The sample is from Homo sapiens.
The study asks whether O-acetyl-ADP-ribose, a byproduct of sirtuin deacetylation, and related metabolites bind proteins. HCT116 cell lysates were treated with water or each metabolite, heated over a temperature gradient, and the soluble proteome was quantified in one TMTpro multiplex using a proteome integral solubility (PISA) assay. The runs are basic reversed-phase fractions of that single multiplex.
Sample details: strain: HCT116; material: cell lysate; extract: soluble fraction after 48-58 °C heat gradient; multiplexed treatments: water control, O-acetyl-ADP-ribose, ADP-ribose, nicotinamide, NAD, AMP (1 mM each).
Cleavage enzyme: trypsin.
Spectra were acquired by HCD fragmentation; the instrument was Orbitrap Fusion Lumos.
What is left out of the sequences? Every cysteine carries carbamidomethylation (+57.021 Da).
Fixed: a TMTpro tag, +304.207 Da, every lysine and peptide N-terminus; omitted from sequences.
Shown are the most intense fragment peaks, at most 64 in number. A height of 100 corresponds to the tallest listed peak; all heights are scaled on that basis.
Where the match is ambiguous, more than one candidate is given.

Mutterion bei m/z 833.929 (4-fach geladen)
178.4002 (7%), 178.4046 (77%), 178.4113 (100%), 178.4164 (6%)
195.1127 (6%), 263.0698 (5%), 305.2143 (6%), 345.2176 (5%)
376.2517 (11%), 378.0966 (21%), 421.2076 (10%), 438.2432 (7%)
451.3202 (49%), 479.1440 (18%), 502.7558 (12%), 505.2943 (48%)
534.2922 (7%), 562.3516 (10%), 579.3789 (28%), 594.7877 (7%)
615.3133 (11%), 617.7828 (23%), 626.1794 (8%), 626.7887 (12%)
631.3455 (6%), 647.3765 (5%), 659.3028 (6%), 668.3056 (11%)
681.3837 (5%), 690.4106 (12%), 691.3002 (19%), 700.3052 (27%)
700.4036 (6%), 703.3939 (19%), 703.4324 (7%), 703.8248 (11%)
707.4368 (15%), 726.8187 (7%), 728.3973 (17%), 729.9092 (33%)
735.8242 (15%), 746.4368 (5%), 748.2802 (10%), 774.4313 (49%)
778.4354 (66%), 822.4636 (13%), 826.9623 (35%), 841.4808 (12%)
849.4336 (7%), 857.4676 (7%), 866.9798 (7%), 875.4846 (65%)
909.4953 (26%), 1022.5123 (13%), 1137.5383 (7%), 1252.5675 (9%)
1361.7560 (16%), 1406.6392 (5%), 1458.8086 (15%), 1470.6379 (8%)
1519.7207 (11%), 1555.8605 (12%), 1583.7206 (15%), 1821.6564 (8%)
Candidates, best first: {"AEPTATM[Oxidation]DDM[Oxidation]ALPPPPPELLSDQQK": 0.99}
Theoretical neutral mass: 3331.6813 Da | Share of listed intensity explained: 63% | Protein's organism: Homo sapiens | Precursor neutral mass: 3331.687 Da
Ion assignments: y(11)++ 778.4354, b(6) 875.4846, y(1) 451.3202, b(5) 774.4313, b(2) 505.2943, y(12)++ 826.9623, y(10)++ 729.9092, y(2) 579.3789, y(5) 909.4953, internal M[Oxidation]DD 378.0966, b(4) 703.3939, internal TM[Oxidation]DD 479.1440, y(9) 1361.7560, y(3) 707.4368, y(10) 1458.8086, b(12) 1583.7206, y(4) 822.4636, b(7) 1022.5123, y(11) 1555.8605, y(3)-NH3 690.4106, b(1) 376.2517, internal PPPPPE 615.3133, b(12)-CH4SO 1519.7207, y(2)-NH3 562.3516, internal PPPE 421.2076, b(9) 1252.5675, b(11) 1470.6379, internal PPPEL 534.2922, b(6)-H2O 857.4676, y(13)-NH3++ 866.9798, b(8) 1137.5383, intact tag 305.2143, internal PP 195.1127, internal PPPPEL 631.3455, b(11)-CH4SO 1406.6392, internal PPPELL 647.3765, y(9)++ 681.3837, internal M[Oxidation]D 263.0698, a(5) 746.4368